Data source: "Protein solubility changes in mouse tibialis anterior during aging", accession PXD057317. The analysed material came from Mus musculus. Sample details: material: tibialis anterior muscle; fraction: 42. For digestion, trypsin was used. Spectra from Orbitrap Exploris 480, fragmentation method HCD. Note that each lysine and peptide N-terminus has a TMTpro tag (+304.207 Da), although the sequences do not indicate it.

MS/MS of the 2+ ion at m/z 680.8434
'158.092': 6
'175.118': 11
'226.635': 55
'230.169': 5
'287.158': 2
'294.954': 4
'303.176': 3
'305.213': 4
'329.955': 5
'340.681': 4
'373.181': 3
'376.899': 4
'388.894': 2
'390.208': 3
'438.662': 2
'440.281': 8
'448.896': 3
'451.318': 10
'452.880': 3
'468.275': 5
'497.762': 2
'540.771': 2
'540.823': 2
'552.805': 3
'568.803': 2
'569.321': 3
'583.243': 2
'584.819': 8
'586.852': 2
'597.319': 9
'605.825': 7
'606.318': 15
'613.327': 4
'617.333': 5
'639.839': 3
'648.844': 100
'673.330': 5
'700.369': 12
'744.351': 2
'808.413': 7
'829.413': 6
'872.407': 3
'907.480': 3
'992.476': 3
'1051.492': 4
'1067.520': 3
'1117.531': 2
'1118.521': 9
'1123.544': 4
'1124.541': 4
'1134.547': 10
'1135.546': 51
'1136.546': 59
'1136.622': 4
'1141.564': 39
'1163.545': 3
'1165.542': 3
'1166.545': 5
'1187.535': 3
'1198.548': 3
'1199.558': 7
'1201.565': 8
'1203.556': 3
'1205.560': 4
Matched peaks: 175.118 y1, 303.176 y3, 390.208 y4, 617.333 y6, 468.275 b1, 597.319 b2, 744.351 b3, 872.407 b4, 158.092 y1-NH3, 373.181 y4-NH3, 700.369 y7-CH4SO, 829.413 y8-CH4SO, 808.413 b4-CH4SO, 907.480 b5-CH4SO, 440.281 a1, 569.321 a2, 648.844 precursor-CH4SO^2+, 305.213 tag ion
Top candidate: YEM[Oxidation]QVSAGR
Probability: 90%
Competing matches: none
PTMs: oxidation on M3; Formula: C51[13C]7H94N14[15N]2O19S; Precursor error: -4.0 ppm; Intensity explained: 33%; Backbone bonds with an ion: 7 of 8; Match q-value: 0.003; Neutral mass: 1359.672 Da; Order not shown by the fragments: A7-G8